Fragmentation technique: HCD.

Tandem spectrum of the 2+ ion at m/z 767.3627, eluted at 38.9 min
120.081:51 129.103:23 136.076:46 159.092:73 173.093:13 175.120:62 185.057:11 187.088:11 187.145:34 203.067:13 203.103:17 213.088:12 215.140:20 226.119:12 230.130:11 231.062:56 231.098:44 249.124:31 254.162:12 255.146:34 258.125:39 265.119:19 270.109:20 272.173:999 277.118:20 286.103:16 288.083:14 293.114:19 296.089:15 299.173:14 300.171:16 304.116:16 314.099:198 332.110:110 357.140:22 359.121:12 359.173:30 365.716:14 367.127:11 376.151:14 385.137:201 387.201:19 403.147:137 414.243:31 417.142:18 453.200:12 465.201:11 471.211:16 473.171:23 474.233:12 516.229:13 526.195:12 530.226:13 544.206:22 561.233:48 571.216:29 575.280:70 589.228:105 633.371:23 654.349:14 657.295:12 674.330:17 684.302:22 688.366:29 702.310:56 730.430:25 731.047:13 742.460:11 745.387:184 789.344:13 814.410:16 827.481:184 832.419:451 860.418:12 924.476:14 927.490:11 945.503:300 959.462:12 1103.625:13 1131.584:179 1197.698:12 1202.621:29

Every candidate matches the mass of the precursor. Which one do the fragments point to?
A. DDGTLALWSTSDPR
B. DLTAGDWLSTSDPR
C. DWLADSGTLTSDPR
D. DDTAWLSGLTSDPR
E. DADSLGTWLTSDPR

Answer: D

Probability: 99%
Fragment assignments: 272.173 (y2); 832.419 (y8); 945.503 (y9); 385.137 (b4-H2O); 314.099 (b3-H2O); 745.387 (y7); 1131.584 (y10); 403.147 (b4); 332.110 (b3); 589.228 (b5); 159.092 (immonium W); 575.280 (y5); 175.120 (y1); 702.310 (b6); 231.062 (b2); 561.233 (a5); 258.125 (internal AW); 255.146 (y2-NH3); 187.145 (internal LT-CO); 359.173 (internal TAW); 688.366 (y6); 571.216 (b5-H2O); 1202.621 (y11); 684.302 (b6-H2O); 215.140 (internal LT); 387.201 (y3); 814.410 (y8-H2O); 300.171 (internal WL); 304.116 (a3); 173.093 (internal TA); 203.067 (a2); 789.344 (b7); 254.162 (y2-H2O); 474.233 (y4); 213.088 (internal DP); 927.490 (y9-H2O); 230.130 (internal AW-CO)